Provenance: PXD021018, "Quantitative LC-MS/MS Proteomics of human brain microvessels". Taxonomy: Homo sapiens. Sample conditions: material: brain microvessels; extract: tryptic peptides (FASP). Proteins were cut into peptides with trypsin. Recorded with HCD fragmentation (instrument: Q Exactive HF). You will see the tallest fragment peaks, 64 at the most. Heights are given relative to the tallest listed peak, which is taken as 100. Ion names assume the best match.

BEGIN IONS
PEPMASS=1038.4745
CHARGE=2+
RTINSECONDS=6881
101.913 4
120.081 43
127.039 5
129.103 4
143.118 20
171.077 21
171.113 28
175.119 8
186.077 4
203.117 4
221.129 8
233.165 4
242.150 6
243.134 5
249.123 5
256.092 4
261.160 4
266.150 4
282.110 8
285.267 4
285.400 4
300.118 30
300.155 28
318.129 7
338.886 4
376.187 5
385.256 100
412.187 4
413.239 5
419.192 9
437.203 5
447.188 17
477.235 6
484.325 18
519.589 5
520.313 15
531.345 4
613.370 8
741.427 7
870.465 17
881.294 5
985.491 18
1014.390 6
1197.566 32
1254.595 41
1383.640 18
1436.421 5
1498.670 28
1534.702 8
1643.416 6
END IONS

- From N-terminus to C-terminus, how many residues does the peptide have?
  The peptide is 18 residues long.

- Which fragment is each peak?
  {"y3": 385.256, "immonium F": 120.081, "y11": 1254.595, "y10": 1197.566, "b3-H2O": 300.118, "y13": 1498.670, "y12": 1383.640, "y4": 484.325, "y8": 985.491, "y7": 870.465, "b4-H2O": 447.188, "TF-CO internal": 221.129, "y5": 613.370, "y1": 175.119, "b3": 318.129, "y6": 741.427, "TFLD internal": 477.235, "FLD internal": 376.187, "TF internal": 249.123, "FL-CO internal": 233.165, "FL internal": 261.160}

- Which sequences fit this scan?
  #1 ESTFLDEGPDDEQEVPLR: 99%

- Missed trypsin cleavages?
  No, none.